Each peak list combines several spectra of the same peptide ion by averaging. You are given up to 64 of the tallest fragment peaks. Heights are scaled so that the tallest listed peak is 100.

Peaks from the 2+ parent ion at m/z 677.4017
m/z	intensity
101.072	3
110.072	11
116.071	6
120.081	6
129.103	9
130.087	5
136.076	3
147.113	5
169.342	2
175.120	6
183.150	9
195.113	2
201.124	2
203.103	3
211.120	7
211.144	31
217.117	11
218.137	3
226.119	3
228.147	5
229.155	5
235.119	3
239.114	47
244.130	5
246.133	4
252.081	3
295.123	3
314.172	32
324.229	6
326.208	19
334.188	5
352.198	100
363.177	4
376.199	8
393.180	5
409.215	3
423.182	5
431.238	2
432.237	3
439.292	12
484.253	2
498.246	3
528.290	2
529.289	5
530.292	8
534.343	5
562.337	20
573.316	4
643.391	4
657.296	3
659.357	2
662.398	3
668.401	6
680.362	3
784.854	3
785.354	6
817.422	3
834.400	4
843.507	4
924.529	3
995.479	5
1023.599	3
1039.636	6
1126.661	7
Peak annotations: {"175.12": "y1", "211.12": "b2-NH3", "228.15": "b2", "643.39": "y7", "668.40": "p-H2O^2", "843.51": "y9", "924.53": "b10", "1023.60": "b11", "1039.64": "y11", "1126.66": "y12"}
Rank 1: ARSPVSIGGVVVGR 99%
Modifications: none | Explained intensity: 10% | From protein: Intermembrane phospholipid transport system binding protein MlaD (mlaD, P64604) | Position in protein: 54-67

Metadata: Sample species: Escherichia coli. Fragmentation method: HCD.